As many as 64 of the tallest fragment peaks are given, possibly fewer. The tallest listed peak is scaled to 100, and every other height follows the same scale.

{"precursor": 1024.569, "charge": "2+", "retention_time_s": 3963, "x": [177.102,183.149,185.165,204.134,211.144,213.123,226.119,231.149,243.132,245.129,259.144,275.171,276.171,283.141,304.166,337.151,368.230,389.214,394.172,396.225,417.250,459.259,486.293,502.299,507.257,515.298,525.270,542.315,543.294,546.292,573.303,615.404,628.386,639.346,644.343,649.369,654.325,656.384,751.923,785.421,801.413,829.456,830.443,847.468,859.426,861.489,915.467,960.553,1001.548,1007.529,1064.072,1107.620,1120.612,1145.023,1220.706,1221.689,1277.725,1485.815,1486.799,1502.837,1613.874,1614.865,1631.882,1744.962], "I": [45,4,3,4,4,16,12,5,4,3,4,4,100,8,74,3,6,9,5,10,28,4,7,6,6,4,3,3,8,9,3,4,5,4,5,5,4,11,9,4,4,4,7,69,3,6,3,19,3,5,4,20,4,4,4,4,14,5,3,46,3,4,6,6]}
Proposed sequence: (cam)-FVIEPQGLFLPTFLNAGK - 75% or another sequence or form - 25%
Labelled peaks: [(177.102, "a1"), (183.149, "LP-CO internal"), (204.134, "y2"), (211.144, "LP internal"), (226.119, "PQ internal"), (243.132, "IE internal"), (275.171, "y3"), (276.171, "a2"), (283.141, "PQG internal"), (304.166, "b2"), (389.214, "y4"), (396.225, "PQGL internal"), (417.250, "b3"), (459.259, "FLPT internal"), (502.299, "y5"), (543.294, "PQGLF internal"), (546.292, "b4"), (573.303, "PTFLN internal"), (644.343, "PTFLNA internal"), (649.369, "y6"), (751.923, "y14++"), (829.456, "y8-H2O"), (830.443, "y8-NH3"), (847.468, "y8"), (960.553, "y9"), (1107.620, "y10"), (1220.706, "y11"), (1277.725, "y12"), (1485.815, "y14-NH3"), (1502.837, "y14"), (1613.874, "y15-H2O"), (1614.865, "y15-NH3"), (1631.882, "y15"), (1744.962, "y16")]

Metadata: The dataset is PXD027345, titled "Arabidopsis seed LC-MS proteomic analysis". Sample organism: Arabidopsis thaliana. Sample conditions: strain: Columbia-0; material: germinating seeds; genotype: wild type; extract: total protein, chloroform/methanol precipitation, tryptic digest. Digested with trypsin. The measurements used Q Exactive HF as the mass spectrometer and HCD for fragmentation.